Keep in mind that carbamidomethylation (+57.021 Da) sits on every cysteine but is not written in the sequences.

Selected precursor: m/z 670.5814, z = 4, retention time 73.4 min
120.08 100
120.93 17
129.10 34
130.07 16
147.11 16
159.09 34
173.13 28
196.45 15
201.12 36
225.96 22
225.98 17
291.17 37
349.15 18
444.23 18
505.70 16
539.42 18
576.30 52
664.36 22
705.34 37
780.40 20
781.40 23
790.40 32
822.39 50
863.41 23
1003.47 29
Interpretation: LSFNLVNTFPHHSFFWEGLDGSK (confidence 0.90)
Mods: none
Chemical formula: C127H175N31O34
Precursor error: +1.8 ppm
Explained intensity: 65%
Backbone bonds with an ion: 7 of 22
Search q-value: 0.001
Measured neutral mass: 2678.296 Da
Stretches of unproven order: L1-S2, F3-V6, N7-F9, P10-W16, G18-D20, G21-S22
Labelled peaks: y1 at 147.11; y3 at 291.17; y6 at 576.30; y7 at 705.34; y14++ at 822.39; y17++ at 1003.47; b2 at 201.12; y1-H2O at 129.10; a2 at 173.13; internal SFN at 349.15; imm. F at 120.08; imm. W at 159.09

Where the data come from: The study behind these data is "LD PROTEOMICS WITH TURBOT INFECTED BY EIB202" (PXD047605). The sample material stems from Scophthalmus maximus. Experimental condition: material: liver lipid droplets; time: 48 hours post-injection; treatment: PBS injection (control). For digestion, trypsin was used. Instrument: Q Exactive HF; fragmentation: HCD.